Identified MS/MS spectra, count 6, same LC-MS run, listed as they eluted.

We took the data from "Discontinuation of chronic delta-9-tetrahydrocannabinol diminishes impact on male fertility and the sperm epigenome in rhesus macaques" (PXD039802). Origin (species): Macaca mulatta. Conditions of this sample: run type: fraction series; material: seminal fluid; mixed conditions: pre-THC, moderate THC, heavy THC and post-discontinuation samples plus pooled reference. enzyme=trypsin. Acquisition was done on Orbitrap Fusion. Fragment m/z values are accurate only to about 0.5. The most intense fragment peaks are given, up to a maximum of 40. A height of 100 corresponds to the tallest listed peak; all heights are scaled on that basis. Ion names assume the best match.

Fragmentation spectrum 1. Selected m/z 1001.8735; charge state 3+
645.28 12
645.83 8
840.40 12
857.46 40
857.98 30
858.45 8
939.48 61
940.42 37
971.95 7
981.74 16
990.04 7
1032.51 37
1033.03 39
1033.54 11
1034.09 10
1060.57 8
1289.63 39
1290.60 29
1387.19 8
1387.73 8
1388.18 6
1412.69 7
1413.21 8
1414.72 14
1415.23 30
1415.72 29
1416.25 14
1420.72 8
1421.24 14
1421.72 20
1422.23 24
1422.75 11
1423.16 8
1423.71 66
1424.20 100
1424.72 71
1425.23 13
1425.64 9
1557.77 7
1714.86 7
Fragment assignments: b8 2+ 645.28 | y7 840.40 | y12 2+ 857.46 | y8 939.48 | y8 isotope 940.42 | y14 2+ 971.95 | b12 2+ 1033.03 | b6 1060.57 | b8 1289.63 | b8 isotope 1290.60 | b19 2+ 1415.23
Interpretation: [+304.2071]-RLHYGENDVQK[+304.2071]DVSQSSIYR with an M+1 precursor
Assignment confidence: 85%
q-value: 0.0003; Residues the ladder does not order: R1-E6, N7-D8, V9-D12, S14-Y19

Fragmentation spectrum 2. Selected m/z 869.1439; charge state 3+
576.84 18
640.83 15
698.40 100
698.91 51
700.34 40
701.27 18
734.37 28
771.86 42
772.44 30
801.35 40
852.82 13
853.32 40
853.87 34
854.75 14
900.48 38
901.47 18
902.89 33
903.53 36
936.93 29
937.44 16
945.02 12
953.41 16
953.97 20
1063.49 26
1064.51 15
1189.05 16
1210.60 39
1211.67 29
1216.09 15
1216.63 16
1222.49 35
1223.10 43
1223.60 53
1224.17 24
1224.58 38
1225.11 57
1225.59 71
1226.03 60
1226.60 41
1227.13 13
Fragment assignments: b5 2+ 576.84 | b6 2+ 640.83 | b7 2+ 698.40 | y6 700.34 | y6 isotope 701.27 | b8 2+ 771.86 | y7 801.35 | b9 2+ 853.32 | y8 900.48 | y8 isotope 901.47 | b10 2+ 902.89 | b11 2+ 953.97 | y9 1063.49 | y9 isotope 1064.51 | y10 1210.60 | y10 isotope 1211.67 | b16 2+ 1216.63
Interpretation: [+304.2071]-K[+304.2071]GTQEQDFYVTPETVVR
Assignment confidence: 99%
Precursor mass error: +2.1 ppm; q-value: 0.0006; Residues the ladder does not order: K1-E5, P12-V16

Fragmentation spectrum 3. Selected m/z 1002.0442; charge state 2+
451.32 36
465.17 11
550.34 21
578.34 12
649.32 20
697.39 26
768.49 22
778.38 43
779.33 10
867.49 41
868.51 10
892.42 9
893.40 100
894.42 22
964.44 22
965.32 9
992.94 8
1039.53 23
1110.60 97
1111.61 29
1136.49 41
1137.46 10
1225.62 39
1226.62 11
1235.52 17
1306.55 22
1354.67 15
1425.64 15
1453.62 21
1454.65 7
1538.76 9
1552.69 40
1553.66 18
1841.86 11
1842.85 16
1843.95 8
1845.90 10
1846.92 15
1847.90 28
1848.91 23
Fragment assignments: y1 451.32 | b1 465.17 | y2 550.34 | b2 578.34 | b3 649.32 | y3 697.39 | y4 768.49 | b4 778.38 | b4 isotope 779.33 | y5 867.49 | y5 isotope 868.51 | b5 893.40 | b5 isotope 894.42 | b6 964.44 | b6 isotope 965.32 | precursor-H2O 2+ 992.94 | y7 1039.53 | y8 1110.60 | y8 isotope 1111.61 | b8 1136.49 | b8 isotope 1137.46 | y9 1225.62 | y9 isotope 1226.62 | b9 1235.52 | b10 1306.55 | y10 1354.67 | y11 1425.64 | b11 1453.62 | b11 isotope 1454.65 | y12 1538.76 | b12 1552.69 | b12 isotope 1553.66
Interpretation: [+304.2071]-C[+57.0215]LAEN[+0.9840]AGDVAFVK[+304.2071]
Assignment confidence: 98%
Precursor mass error: +2.4 ppm; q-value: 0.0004; Residues the ladder does not order: G7-D8

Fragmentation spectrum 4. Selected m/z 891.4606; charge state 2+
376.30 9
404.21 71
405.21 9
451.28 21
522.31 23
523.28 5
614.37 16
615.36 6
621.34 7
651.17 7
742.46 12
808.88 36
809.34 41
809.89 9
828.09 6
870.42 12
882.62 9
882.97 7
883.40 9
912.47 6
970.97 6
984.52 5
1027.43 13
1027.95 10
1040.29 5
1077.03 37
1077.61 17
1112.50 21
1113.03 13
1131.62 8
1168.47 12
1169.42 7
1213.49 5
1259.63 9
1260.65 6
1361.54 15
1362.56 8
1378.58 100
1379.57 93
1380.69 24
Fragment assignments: a1 376.30 | b1 404.21 | b1 isotope 405.21 | b3 614.37 | b3 isotope 615.36 | y5 651.17 | b4 742.46 | b5 870.42 | precursor-H2O 2+ 882.62 | precursor-NH3 2+ 883.40 | y7 912.47 | b6 984.52 | y8 1040.29 | b7 1131.62 | y9 1168.47 | y9 isotope 1169.42 | b8 1259.63 | b8 isotope 1260.65 | y11-NH3 1361.54 | y11-NH3 isotope 1362.56 | y11 1378.58 | y11 isotope 1379.57
Interpretation: [+304.2071]-VPLQQNFQDNQF
Assignment confidence: 99%
Precursor mass error: -0.1 ppm; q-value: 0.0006; Residues the ladder does not order: P2-L3, D9-F12

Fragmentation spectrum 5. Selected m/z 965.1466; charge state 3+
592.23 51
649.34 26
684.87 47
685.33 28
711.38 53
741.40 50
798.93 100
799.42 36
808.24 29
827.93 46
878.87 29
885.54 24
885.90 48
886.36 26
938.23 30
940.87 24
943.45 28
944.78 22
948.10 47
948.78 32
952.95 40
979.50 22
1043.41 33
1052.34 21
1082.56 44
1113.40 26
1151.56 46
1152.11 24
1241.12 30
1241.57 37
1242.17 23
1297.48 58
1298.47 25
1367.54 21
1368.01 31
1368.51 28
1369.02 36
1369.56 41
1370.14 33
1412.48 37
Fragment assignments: y5 592.23 | y11 2+ or b9 2+ 649.34 | b10 2+ 684.87 | b11 2+ 741.40 | y14 2+ or b12 2+ 798.93 | y7 808.24 | b13 2+ 878.87 | b5 886.36 | y17 2+ 948.10 | b15 2+ 979.50 | b16 2+ 1043.41 | b18 2+ 1151.56 | y11 1297.48 | y11 isotope 1298.47 | y12 1412.48
Interpretation: [+304.2071]-AWRPALNLAALDC[+57.0215]AEETN[+0.9840]SAVC[+57.0215]R
Assignment confidence: 98%
Precursor mass error: -0.1 ppm; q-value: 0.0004; Residues the ladder does not order: A1-A5, N7-A10, A14-E15, T17-N18, S19-R23

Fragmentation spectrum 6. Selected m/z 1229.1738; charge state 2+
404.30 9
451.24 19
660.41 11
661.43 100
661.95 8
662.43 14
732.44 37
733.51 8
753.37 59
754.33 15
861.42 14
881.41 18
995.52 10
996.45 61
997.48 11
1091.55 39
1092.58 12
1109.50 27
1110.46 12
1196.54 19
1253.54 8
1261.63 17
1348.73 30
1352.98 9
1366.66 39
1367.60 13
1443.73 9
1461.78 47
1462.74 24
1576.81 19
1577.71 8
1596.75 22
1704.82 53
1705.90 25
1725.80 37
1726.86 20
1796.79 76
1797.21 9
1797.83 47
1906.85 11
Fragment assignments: b1 404.30 | y1 451.24 | y3 661.43 | y4 732.44 | y4 isotope 733.51 | b4 753.37 | b4 isotope 754.33 | y5 861.42 | b6 881.41 | b7 996.45 | b7 isotope 997.48 | y7 1091.55 | b8 1109.50 | b8 isotope 1110.46 | b9 1196.54 | b10 1253.54 | y9 1261.63 | y10 1348.73 | b11 1366.66 | b11 isotope 1367.60 | y11-H2O 1443.73 | y11 1461.78 | y11 isotope 1462.74 | y12 1576.81 | y12 isotope 1577.71 | b13 1596.75 | y14 1704.82 | y14 isotope 1705.90 | b14 1725.80 | b14 isotope 1726.86 | b15 1796.79 | y16 1906.85
Interpretation: [+304.2071]-VFSN[+0.9840]GADLSGITEEAPLK[+304.2071]
Assignment confidence: 98%
Precursor mass error: +1.4 ppm; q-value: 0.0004; Residues the ladder does not order: S3-N4, G5-A6, T12-E13, P16-L17